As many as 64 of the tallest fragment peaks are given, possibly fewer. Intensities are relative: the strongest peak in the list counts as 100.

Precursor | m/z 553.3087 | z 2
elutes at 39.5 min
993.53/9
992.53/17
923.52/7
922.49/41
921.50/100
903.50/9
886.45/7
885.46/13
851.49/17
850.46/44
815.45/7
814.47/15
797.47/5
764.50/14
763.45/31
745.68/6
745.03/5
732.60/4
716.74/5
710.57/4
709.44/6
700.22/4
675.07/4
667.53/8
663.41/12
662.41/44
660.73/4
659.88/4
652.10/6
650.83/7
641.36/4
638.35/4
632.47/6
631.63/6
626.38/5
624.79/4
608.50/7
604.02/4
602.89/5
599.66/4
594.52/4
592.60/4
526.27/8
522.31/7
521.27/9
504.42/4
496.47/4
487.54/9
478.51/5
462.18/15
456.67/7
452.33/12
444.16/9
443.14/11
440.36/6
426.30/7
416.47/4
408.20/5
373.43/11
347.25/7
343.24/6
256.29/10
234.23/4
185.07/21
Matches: {"IAASTLSDISK": 0.99}
Modified residues: none
Formula: C47H84N12O18
Monoisotopic mass: 1104.6027 Da
Mass error: +0.2 ppm
Explained intensity: 62%
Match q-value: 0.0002
Source protein: Sperm associated antigen 6 (SPAG6, A0A8V0XJ10)
Protein positions: 204-214
Order not fixed by the main ion series: L6-S7, S10-K11
Explained peaks: 234.23 y2; 347.25 y3; 462.18 y4; 662.41 y6; 763.45 y7; 850.46 y8; 921.50 y9; 992.53 y10; 185.07 b2; 256.29 b3; 343.24 b4; 373.43 y7-H2O++; 903.50 y9-H2O; 452.33 y9-H2O++; 426.30 b5-H2O; 626.38 b7-H2O; 663.41 y6 13C; 764.50 y7 13C; 851.49 y8 13C; 922.49 y9 13C; 993.53 y10 13C

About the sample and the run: Source species: Gallus gallus. The sample: material: spermatozoa. Digestion of the proteins employed trypsin. These spectra were measured on LTQ Orbitrap Velos. MS2 resolution: low (0.5 m/z tolerance).